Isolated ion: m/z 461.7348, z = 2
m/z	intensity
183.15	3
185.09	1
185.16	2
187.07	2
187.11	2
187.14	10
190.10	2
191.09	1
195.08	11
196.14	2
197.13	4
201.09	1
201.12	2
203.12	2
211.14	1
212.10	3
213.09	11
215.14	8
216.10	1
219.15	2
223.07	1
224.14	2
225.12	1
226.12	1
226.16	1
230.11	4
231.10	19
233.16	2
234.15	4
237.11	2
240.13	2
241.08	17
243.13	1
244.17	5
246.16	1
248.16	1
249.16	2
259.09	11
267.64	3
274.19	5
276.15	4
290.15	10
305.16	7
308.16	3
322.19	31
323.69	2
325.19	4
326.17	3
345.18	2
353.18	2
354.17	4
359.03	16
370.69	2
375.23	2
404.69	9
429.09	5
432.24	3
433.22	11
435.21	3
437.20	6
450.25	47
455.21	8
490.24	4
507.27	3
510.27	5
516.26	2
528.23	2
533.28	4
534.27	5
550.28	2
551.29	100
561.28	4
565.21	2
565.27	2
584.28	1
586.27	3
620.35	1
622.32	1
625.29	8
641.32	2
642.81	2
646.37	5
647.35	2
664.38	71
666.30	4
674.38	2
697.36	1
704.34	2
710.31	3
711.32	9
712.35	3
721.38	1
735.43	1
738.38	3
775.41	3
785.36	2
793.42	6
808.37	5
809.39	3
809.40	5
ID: EELTQFR (confidence 99%)
Formula: C40H63N11O14
Monoisotopic mass: 921.4556 Da
Precursor error: -0.6 ppm
Explained intensity: 63%
Cleavages seen: 5 of 6
Protein match: Seventh homolog of septin 1 (SHS1, Q07657)
Position in protein: 225-231
Fragment assignments: 322.19 is y2; 450.25 is y3; 551.29 is y4; 276.15 is y4²⁺; 664.38 is y5; 793.42 is y6; 259.09 is b2; 305.16 is y2-NH3; 432.24 is y3-H2O; 433.22 is y3-NH3; 533.28 is y4-H2O; 534.27 is y4-NH3; 267.64 is y4-NH3²⁺; 646.37 is y5-H2O; 647.35 is y5-NH3; 323.69 is y5-H2O²⁺; 775.41 is y6-H2O; 241.08 is b2-H2O; 354.17 is b3-H2O; 455.21 is b4-H2O; 231.10 is a2; 187.14 is int(LT-CO); 197.13 is int(LT-H2O); 212.10 is int(TQ-H2O); 215.14 is int(LT); 225.12 is int(EL-H2O); 230.11 is int(TQ); 243.13 is int(EL)

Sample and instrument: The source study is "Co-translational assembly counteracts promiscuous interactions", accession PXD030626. The sample material stems from Saccharomyces cerevisiae. The study asks whether structural motifs in yeast nucleoporins drive co-translational assembly of nuclear pore subcomplexes. Quantitative mass spectrometry of StrepII-tagged Nsp1 pull-downs compared complex composition between Nup57 wild-type and Nup57 mutant strains (alpha-beta domain deletion and CCS1 chimeras with Nup82). The sample: material: affinity pull-down eluate. Protease used: trypsin. The instrument used was Orbitrap Fusion Lumos. Fragment peaks have been charge-reduced to 1+ wherever their charge could be determined.